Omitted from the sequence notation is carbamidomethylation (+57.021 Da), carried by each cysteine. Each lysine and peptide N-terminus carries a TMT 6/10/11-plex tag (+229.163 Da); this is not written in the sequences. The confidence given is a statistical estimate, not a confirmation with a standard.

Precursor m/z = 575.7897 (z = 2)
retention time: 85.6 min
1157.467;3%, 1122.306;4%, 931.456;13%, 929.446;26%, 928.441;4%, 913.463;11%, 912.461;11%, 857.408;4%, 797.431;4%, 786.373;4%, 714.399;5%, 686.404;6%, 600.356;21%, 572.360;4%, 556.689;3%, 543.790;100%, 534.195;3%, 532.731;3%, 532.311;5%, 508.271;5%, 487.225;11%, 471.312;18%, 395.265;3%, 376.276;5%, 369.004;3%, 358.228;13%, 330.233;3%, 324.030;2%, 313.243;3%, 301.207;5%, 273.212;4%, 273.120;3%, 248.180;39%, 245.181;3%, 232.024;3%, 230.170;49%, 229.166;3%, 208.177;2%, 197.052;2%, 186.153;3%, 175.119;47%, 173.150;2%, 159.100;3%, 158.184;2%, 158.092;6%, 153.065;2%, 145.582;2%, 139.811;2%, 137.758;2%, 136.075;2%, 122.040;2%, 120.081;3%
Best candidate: AGLENM[+15.9949]DR [secure, 99%]
Modified residues: oxidation on M6 | Elemental formula: C43[13C]4H80N13[15N]O17S | Monoisotopic mass: 1149.5651 Da | Bond coverage: 6 of 7 | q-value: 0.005 | Stretches of unproven order: M6-D7
Interpreted peaks: 543.79 [p-CH4SO++], 230.17 [tag ion], 175.12 [y1+], 600.36 [b4+], 471.31 [b3+], 358.23 [b2+], 913.46 [b7-CH4SO+ M+1], 912.46 [b7-CH4SO+], 487.23 [y4-CH4SO+], 686.40 [a5+], 158.09 [y1-NH3+], 714.40 [b5+], 301.21 [b1+], 273.21 [a1+], 786.37 [y7-CH4SO+], 572.36 [a4+], 797.43 [b6-CH4SO+], 534.20 [y4-NH3+], 273.12 [y2-NH3+], 330.23 [a2+]

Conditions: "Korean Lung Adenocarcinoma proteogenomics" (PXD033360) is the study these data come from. Biological source: Homo sapiens. The sample: material: lung tissue; clinical group: never-smoker lung adenocarcinoma without EGFR or ALK alteration; extract: tryptic peptides, high-pH reversed-phase fraction, global proteome; fraction: 17. Digestion was done with trypsin. These are HCD spectra acquired on Q Exactive.